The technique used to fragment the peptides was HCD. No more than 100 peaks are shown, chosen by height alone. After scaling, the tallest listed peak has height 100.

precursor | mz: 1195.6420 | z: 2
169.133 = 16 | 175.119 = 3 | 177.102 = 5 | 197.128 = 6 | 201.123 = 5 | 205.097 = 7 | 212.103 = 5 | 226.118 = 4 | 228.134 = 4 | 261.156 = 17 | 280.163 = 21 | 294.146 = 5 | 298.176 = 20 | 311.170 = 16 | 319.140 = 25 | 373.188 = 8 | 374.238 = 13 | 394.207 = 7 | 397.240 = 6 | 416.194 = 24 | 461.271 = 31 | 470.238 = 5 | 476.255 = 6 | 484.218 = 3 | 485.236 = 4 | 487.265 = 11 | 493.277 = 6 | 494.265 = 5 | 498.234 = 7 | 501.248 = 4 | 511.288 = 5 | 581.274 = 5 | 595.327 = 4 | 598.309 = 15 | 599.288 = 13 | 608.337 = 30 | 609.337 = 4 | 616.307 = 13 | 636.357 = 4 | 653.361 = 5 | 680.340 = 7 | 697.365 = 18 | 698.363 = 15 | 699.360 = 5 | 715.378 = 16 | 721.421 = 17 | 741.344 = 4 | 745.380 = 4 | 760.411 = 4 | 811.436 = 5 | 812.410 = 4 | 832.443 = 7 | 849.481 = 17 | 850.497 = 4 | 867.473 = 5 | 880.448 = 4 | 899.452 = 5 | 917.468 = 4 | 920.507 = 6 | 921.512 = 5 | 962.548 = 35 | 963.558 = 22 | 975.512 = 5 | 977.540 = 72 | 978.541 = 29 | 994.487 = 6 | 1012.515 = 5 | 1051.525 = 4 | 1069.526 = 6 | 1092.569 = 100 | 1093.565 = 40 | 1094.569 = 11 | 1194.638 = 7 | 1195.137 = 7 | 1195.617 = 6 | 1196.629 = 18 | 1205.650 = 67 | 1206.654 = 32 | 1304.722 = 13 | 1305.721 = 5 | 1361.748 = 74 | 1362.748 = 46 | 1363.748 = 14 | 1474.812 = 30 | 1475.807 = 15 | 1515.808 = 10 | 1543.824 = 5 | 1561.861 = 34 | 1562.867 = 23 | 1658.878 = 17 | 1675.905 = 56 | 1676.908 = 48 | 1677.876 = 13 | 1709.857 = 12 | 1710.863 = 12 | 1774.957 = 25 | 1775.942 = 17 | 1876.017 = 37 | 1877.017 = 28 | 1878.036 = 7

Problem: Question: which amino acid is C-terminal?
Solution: It is lysine (K).

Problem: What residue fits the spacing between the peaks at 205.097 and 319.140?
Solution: Between the peaks lies a gap of 114.043, matching asparagine (N), for which the residue mass is 114.043.

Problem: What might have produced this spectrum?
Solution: GFNPVTVNSLGVLN[Deamidated]GAQLFSLNK
Estimated confidence: firm

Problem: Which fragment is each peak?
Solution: int(PV-CO) 169.133 | a2 177.102 | int(PV) 197.128 | int(VT) 201.123 | b2 205.097 | int(NP) 212.103 | int(LN) 228.134 | y2 261.156 | int(PVT-H2O) 280.163 | int(PVT) 298.176 | int(NPV) 311.170 | b3 319.140 | y3 374.238 | b4 416.194 | y4 461.271 | b5-NH3 498.234 | int(PVTVN) 511.288 | b6-NH3 599.288 | y5 608.337 | y5 13C 609.337 | b6 616.307 | b7-H2O 697.365 | b7-H2O 13C 698.363 | b7-H2O 13C2 699.360 | b7 715.378 | y6 721.421 | y7 849.481 | y8 920.507 | y8 13C 921.512 | y9 977.540 | y9 13C 978.541 | b10-NH3 1012.515 | b11-NH3 1069.526 | y10 1092.569 | y10 13C 1093.565 | y10 13C2 1094.569 | y11 1205.650 | y11 13C 1206.654 | y12 1304.722 | y12 13C 1305.721 | y13 1361.748 | y13 13C 1362.748 | y13 13C2 1363.748 | y14 1474.812 | y14 13C 1475.807 | y15 1561.861 | y15 13C 1562.867 | y16-NH3 1658.878 | y16 1675.905 | y16 13C 1676.908 | y17 1774.957 | y18 1876.017 | y18 13C 1877.017 | y18 13C2 1878.036

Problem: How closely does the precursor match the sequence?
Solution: m/z calculated: 1195.6394. Resulting error: +2.2 ppm.

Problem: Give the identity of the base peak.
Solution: mz=1092.569; ion=y10; description=the last 10 residues (NGAQLFSLNK), charge 1+